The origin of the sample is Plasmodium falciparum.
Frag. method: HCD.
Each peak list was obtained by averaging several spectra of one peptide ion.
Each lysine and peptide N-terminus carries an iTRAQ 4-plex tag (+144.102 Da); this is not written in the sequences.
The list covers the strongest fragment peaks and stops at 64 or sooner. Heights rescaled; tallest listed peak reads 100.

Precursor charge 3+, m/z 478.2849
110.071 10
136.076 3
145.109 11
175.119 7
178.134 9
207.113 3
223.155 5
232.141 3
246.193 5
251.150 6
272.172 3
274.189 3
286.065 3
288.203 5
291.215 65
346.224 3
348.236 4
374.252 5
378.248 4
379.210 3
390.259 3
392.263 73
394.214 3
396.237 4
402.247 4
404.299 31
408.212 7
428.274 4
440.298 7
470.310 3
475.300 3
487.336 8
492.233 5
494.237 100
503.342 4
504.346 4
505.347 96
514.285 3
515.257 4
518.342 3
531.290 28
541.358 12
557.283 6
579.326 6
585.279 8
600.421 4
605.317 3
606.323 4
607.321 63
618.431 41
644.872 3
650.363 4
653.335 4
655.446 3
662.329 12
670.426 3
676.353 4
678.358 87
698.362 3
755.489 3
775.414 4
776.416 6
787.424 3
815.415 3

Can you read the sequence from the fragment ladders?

Precursor: m/z 478.2849; charge: 3+; neutral mass: 1431.833 Da.

y series, C-terminal end first, starting from the mass of water plus a proton (19.018):
y1 291.215: +272.197 = K(+144.10)
y2 392.263: +101.048 = T
y3 505.347: +113.084 = L/I
y4 618.431: +113.084 = L/I
y5 755.489: +137.058 = H
The whole peptide (MH+) lies 677.35 above the last y ion, matching a gap (residues unknown)

b ladder from the N-terminus, baseline proton = 1.007:
b1 232.141: +231.134 = S with the terminal +144.10
b2 379.210: +147.069 = F
b3 494.237: +115.027 = D
b4 607.321: +113.084 = L/I
b5 678.358: +71.037 = A
b6 815.415: +137.057 = H

With a calculated mass of 1431.833 Da, SFDLAHILTK is the matched peptide. The mass differences alone cannot distinguish L from I.

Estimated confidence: 99%
Ions assigned: 110.071: H immonium, 145.109: intact tag, 223.155: internal-HI-CO, 232.141: b1, 251.150: internal-HI, 274.189: y1-NH3, 291.215: y1, 374.252: y2-H2O, 378.248: y5 2+, 379.210: b2, 392.263: y2, 408.212: b6 2+, 470.310: y7 2+, 487.336: y3-H2O, 494.237: b3, 505.347: y3, 579.326: a4, 600.421: y4-H2O, 607.321: b4, 618.431: y4, 650.363: a5, 678.358: b5, 755.489: y5, 787.424: a6, 815.415: b6